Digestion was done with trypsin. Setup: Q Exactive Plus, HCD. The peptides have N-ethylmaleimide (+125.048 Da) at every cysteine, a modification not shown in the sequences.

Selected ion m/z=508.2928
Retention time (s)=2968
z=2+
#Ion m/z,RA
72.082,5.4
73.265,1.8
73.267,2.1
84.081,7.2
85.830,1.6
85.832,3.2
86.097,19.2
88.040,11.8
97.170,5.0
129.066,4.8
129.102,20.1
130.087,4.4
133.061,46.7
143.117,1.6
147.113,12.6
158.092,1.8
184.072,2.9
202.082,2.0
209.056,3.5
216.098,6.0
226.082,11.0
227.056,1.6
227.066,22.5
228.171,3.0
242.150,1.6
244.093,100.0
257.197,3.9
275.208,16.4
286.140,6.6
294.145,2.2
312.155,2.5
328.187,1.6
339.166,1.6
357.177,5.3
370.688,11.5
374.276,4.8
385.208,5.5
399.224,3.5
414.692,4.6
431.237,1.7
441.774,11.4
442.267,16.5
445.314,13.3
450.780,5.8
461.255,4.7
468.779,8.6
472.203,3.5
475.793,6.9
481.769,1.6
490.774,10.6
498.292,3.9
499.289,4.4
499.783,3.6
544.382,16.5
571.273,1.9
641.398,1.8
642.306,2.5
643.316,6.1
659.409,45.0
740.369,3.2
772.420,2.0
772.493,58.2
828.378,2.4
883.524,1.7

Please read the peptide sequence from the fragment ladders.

The 2+ precursor ion, m/z 508.2928, has neutral mass 1014.571 Da.

We read the y series from the C-terminus, starting from water plus a proton (19.018):
y1 147.113: +128.095 = K
y2 275.208: +128.095 = K
y3 374.276: +99.068 = V
y4 445.314: +71.038 = A
y5 544.382: +99.068 = V
y6 659.409: +115.027 = D
y7 772.493: +113.084 = L/I
Last y ion to MH+: 243.09 = a gap consistent with D + Q, or E + N, or G + W

With a proton (1.007) as the starting point, the b ladder from the N-terminus reads:
b2 244.093: +243.086 = a gap consistent with D + Q, or E + N, or G + W
b3 357.177: +113.084 = L/I
b4 472.203: +115.026 = D
b5 571.273: +99.070 = V
b6 642.306: +71.033 = A
Delta (MH+ - H2O - last b): 355.26 = an unassigned stretch

Result: [243.086 Da]LDVAVKK, incomplete where a mass is shown. L stands for leucine or isoleucine, which have the same mass.

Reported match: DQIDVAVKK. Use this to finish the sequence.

- DQ: calculated 243.086, observed 243.086
Its calculated mass is 1014.571 Da, and the precursor gives 1014.571.

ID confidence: 99%
Assigned peaks: 72.082 immonium V | 84.081 immonium K-NH3 | 86.097 immonium L/I | 88.040 a1 | 129.102 y1-H2O | 130.087 y1-NH3 | 147.113 y1 | 216.098 a2 | 226.082 b2-H2O | 227.066 b2-NH3 | 228.171 int(VK) | 242.150 int(QI) | 244.093 b2 | 257.197 y2-H2O | 275.208 y2 | 286.140 int(DVA) | 328.187 int(IDV) | 339.166 b3-H2O | 357.177 b3 | 374.276 y3 | 385.208 int(DVAV) | 399.224 int(IDVA) | 441.774 y8-H2O++ | 442.267 y8-NH3++ | 445.314 y4 | 450.780 y8++ | 472.203 b4 | 499.289 precursor-H2O++ | 499.783 precursor-NH3++ | 544.382 y5 | 571.273 b5 | 641.398 y6-H2O | 642.306 b6 | 659.409 y6 | 772.493 y7 | 883.524 y8-NH3